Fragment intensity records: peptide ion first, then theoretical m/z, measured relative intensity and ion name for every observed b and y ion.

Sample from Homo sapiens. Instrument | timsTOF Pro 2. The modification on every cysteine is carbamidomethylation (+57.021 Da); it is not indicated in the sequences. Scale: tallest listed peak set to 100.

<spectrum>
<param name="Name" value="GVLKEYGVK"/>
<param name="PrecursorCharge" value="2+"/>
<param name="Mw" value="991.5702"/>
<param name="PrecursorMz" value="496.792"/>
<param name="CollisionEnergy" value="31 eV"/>
<mz>466.266 527.319 595.309 690.382 723.404 747.404 836.488 846.472</mz>
<rel_int>43 24 100 21 45 31 74 40</rel_int>
<annotation>"y4" "b5" "y5" "b6" "y6" "b7" "y7" "b8"</annotation>
</spectrum>

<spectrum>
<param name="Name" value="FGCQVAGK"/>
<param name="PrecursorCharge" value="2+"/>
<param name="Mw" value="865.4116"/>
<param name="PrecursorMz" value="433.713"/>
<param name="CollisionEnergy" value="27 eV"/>
<mz>204.134 205.097 275.171 365.128 374.240 493.186 502.298 662.329 719.350</mz>
<rel_int>66 63 60 27 56 13 82 100 74</rel_int>
<annotation>"y2" "b2" "y3" "b3" "y4" "b4" "y5" "y6" "y7"</annotation>
</spectrum>

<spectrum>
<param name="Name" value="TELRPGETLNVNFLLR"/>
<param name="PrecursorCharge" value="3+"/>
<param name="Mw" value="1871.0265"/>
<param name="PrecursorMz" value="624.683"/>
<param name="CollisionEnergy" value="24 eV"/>
<mz>231.098 344.182 381.237 401.287 438.259 442.727 494.801 499.269 500.283 545.324 548.355 556.291 605.825 662.398 662.846 761.467 783.400 821.475 849.465 875.510 884.447 997.531 1111.574</mz>
<rel_int>84 45 43 48 9 15 65 57 52 67 52 58 84 90 37 49 100 52 39 42 76 27 42</rel_int>
<annotation>"b2" "b3" "y6++" "y3" "y7++" "b8++" "y8++" "b9++" "b4" "y9++" "y4" "b10++" "b11++" "y5" "b12++" "y6" "b7" "y14++" "b15++" "y7" "b8" "b9" "b10"</annotation>
</spectrum>

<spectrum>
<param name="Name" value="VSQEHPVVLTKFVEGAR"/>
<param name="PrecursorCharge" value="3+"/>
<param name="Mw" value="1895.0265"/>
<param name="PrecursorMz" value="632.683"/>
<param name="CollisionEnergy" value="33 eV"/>
<mz>444.209 454.253 531.289 545.798 560.330 581.268 609.864 658.390 678.357 683.380 726.920 777.389 791.441 806.452 876.457 898.986 907.500 989.541 1090.589 1119.652 1315.773</mz>
<rel_int>43 86 46 63 66 49 59 64 100 35 38 37 91 22 39 61 14 47 41 43 36</rel_int>
<annotation>"b4" "y8++" "y5" "b10++" "y10++" "b5" "y11++" "y12++" "y6" "b12++" "y13++" "b7" "y14++" "y7" "b8" "y16++" "y8" "b9" "b10" "y10" "y12"</annotation>
</spectrum>

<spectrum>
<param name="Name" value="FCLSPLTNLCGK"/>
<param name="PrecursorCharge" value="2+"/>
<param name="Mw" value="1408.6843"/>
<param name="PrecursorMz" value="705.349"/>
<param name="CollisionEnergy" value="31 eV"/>
<mz>308.106 364.165 421.190 477.249 508.222 591.292 605.275 692.340 718.359 805.424 819.407 902.476 933.450 989.508 1046.534 1102.593 1206.565 1262.623</mz>
<rel_int>35 18 38 7 31 26 8 18 5 14 5 100 7 59 10 22 4 8</rel_int>
<annotation>"b2" "y3" "b3" "y4" "b4" "y5" "b5" "y6" "b6" "y7" "b7" "y8" "b8" "y9" "b9" "y10" "b10" "y11"</annotation>
</spectrum>